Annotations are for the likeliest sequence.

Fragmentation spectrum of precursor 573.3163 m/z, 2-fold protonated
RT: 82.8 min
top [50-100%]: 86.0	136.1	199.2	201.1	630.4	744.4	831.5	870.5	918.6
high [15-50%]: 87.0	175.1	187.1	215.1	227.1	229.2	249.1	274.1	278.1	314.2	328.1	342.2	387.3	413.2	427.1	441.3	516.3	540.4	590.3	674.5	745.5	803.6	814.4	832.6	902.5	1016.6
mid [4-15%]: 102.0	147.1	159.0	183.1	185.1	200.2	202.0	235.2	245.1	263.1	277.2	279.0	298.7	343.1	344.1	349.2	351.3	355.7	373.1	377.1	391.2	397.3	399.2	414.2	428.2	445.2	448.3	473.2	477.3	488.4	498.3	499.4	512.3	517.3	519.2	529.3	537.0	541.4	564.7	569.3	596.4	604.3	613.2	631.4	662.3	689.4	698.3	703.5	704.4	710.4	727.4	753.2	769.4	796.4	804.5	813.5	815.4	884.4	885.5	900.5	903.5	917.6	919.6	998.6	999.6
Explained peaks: y1 +K = 147.1; y3 +MI = 391.2; y4 +G = 448.3; y5 +A = 519.2; y6 +A = 590.3; y7 +V = 689.4; y9 +LD = 917.6; y10 +V = 1016.6; b2 +EV = 229.2; b3 +L = 342.2; b7 = 698.3; b10 +GMI = 999.6; y9-NH3 = 900.5; y10-H2O = 998.6; a1 = 102.0; a2 = 201.1; a3 = 314.2; L/I immonium = 86.0
Likeliest peptide: EVLDVAAGMIK (prob. 75%) / LDLASLMSAPK (prob. 15%)
The evidence is split between these peptides.
Measured neutral mass: 1144.618 Da

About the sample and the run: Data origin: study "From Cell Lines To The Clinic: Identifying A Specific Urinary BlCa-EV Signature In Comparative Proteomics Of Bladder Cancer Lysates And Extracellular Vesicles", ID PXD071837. Taxonomy: Homo sapiens. Cleavage enzyme: trypsin. Mass spectrometer: Orbitrap Eclipse. Fragmentation method: HCD. Fragment m/z values are accurate only to about 0.5.